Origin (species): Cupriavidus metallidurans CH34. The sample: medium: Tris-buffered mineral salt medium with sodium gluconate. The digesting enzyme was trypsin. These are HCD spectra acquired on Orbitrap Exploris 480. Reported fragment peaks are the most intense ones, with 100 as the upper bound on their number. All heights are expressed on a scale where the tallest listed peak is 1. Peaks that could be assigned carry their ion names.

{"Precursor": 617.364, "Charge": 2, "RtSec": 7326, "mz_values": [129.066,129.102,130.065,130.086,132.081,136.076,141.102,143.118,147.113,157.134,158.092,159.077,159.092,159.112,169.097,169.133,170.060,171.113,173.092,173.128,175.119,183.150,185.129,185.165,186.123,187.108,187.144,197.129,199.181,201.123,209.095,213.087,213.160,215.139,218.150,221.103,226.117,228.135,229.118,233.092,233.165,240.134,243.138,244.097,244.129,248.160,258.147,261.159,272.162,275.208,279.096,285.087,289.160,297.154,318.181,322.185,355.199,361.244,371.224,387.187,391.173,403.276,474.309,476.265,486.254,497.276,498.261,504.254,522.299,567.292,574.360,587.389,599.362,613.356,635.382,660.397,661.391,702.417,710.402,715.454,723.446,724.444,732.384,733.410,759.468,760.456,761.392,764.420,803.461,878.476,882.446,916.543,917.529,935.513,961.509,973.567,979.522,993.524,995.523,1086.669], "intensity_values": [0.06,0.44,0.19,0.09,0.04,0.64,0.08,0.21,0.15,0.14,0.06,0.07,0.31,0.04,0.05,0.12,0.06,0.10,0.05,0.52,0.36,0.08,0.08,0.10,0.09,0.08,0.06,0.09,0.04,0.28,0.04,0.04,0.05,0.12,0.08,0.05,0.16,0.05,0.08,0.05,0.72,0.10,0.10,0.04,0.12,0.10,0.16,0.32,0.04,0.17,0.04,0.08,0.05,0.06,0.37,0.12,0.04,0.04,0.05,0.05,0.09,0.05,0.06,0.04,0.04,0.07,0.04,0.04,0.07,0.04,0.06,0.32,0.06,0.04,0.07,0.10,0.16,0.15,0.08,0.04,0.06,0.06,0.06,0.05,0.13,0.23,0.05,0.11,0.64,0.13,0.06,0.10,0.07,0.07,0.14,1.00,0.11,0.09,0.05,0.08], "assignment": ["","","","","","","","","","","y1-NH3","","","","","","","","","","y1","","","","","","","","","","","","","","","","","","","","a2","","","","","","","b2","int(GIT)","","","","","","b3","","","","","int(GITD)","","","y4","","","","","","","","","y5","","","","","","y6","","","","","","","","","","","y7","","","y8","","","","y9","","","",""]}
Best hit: FLGITDISIVR (near certain)
Modifications: none
Formula: C57H96N14O16
Monoisotopic mass: 1232.7129 Da
Bonds covered: 7 of 10
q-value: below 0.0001
Protein match: FMN dependent NADH:quinone oxidoreductase (azoR, Q1LN03)
Position in protein: 163-173
Order taken from the database: F1-L2, S8-V10